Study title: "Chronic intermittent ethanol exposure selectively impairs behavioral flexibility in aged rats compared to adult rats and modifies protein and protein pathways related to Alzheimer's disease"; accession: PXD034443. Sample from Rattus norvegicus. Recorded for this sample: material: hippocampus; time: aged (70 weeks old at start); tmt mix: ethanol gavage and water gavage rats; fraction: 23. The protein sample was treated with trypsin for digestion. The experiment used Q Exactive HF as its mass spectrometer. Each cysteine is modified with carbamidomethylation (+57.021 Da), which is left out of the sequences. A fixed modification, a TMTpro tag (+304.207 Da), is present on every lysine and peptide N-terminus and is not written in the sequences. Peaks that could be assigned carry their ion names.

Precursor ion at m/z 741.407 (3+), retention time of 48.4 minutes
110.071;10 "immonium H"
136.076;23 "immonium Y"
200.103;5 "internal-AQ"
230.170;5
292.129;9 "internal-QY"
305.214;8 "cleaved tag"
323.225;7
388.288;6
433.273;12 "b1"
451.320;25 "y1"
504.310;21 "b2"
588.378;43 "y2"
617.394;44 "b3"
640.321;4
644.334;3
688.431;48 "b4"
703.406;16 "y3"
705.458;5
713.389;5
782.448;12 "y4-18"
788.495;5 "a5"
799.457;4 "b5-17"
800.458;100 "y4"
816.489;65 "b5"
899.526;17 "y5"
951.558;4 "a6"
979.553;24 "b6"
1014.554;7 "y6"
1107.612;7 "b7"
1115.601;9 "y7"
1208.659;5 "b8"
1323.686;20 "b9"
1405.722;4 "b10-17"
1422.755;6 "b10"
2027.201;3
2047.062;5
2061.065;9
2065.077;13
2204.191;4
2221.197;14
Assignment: QALAQYQTDVPDHK 99%
Mods: only the fixed ones; Chemical formula: C86[13C]14H158N22[15N]4O30; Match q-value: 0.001; Source protein: Complement C3 (C3, A6KQR3); Measured neutral mass: 2221.199 Da; Termini: one end was not made by the enzyme; Stretches of unproven order: none